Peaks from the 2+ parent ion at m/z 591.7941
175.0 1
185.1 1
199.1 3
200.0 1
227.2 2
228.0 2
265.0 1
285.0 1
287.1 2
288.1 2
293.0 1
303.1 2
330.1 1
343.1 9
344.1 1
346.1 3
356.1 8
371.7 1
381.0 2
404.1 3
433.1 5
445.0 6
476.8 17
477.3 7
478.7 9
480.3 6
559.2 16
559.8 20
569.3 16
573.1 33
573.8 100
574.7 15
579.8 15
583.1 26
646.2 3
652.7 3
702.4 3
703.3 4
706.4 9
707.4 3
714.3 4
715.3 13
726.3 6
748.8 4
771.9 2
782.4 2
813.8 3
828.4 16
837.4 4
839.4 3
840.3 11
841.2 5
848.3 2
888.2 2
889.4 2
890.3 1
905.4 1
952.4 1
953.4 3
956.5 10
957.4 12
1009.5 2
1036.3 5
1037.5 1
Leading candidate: DDDMLLHPVK (confident, 99%)
Modifications: none
Theoretical neutral mass: 1181.5751 Da
Error: -1.2 ppm
Share of listed intensity explained: 16%
Bond coverage: 6 of 9
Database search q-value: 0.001
Protein: General transcription and DNA repair factor IIH subunit TFB1 (TFB1, P32776)
Observed mass: 1181.574 Da
Stretches of unproven order: P8-V9
Peak identities: 343.1 y3 +PVK; 480.3 y4 +H; 706.4 y6 +LL; 837.4 y7 +M; 476.8 y8++ +D; 346.1 b3 +DDD; 703.3 b6 +MLL; 840.3 b7 +H; 1036.3 b9 +PV; 707.4 y6 13C; 841.2 b7 13C

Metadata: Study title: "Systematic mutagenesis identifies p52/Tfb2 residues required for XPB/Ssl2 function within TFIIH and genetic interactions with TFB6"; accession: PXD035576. The sample analysed here came from Saccharomyces cerevisiae. Recorded for this sample: material: Rad3-protein A immunoprecipitate (TFIIH) from whole-cell extract; medium: CSM minus leucine; extract: IgG pull-down, TEV elution, trypsin digest. Peptides were generated by digestion with trypsin. Mass spectrometer used: Orbitrap Eclipse. Low-resolution MS/MS; allow 0.5 m/z on fragment masses.